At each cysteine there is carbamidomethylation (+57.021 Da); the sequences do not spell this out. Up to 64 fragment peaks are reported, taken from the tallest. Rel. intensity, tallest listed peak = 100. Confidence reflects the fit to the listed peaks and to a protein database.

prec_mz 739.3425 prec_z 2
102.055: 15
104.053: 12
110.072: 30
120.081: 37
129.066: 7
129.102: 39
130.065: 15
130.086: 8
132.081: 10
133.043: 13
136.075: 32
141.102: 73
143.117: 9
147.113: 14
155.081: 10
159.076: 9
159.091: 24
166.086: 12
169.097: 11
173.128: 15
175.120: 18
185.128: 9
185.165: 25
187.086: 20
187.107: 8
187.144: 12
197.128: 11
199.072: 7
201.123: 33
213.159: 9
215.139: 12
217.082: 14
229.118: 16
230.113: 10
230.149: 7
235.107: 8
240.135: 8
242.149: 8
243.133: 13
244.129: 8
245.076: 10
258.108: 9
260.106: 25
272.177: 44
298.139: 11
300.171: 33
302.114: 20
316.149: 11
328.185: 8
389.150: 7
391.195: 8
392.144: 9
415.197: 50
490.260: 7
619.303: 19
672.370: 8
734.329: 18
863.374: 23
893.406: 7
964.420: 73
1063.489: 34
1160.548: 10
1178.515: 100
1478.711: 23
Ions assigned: y1 (175.120), y3 (391.195), y4 (490.260), y5 (619.303), y6 (734.329), y7 (863.374), y8 (964.420), y9 (1063.489), y10 (1178.515), b2 (300.171), b3 (415.197), a2 (272.177), internal-DVT-H2O (298.139), internal-DVT (316.149), imm E (102.055), imm W (159.091)
Candidates, best first: {"LWDVTEDEVSER": 0.99}
PTMs: none
Molecular formula: C63H96N16O25
Calculated mass: 1476.6733 Da
Explained intensity: 40%
Bond coverage: 9 of 11
Source protein: Protein odr-4 homolog (Odr4, Q4PJX1)

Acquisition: The sample comes from Mus musculus. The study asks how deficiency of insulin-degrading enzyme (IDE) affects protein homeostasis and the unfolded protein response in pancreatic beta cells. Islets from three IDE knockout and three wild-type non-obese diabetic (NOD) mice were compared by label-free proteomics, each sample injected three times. The sample: strain: NOD; material: pancreatic islets. Enzyme: trypsin. The measurements were made on timsTOF. The software merged each recognised isotope cluster into one peak at charge 1.